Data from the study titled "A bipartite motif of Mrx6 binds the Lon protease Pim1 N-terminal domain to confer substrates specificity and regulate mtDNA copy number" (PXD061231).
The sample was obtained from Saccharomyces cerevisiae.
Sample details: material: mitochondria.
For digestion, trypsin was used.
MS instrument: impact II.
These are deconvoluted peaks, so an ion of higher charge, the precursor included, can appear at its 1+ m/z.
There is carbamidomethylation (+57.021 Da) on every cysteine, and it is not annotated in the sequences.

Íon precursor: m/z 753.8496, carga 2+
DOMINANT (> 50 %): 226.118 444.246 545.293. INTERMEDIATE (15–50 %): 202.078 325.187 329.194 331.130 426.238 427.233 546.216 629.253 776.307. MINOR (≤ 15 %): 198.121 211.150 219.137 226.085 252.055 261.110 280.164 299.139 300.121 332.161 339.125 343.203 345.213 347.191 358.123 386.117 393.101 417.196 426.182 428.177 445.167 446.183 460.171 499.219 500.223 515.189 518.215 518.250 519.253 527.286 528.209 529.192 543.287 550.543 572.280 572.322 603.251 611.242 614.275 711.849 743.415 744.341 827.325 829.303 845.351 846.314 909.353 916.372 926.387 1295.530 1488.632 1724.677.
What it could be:
* SNENTTESVTPQVT (firm, 99%)
Modifications: none
Formula: C60H99N17O28
Explained intensity: 41%
Cleavages seen: 9 of 13
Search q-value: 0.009
Measured neutral mass: 1505.685 Da
Peptide ends: one end was not made by the enzyme
Stretches of unproven order: S1-N2, T6-E7, S8-V9, V13-T14
Peak assignments: 444.246 = y4; 545.293 = y5; 325.187 = int PQV; 202.078 = b2; 629.253 = b6-H2O; 331.130 = b3; 546.216 = b5; 426.238 = y4-H2O; 776.307 = b7; 347.191 = y3; 846.314 = b8-NH3; 528.209 = b5-H2O; 417.196 = int TESV; 527.286 = y5-H2O; 529.192 = b5-NH3; 219.137 = y2; 445.167 = b4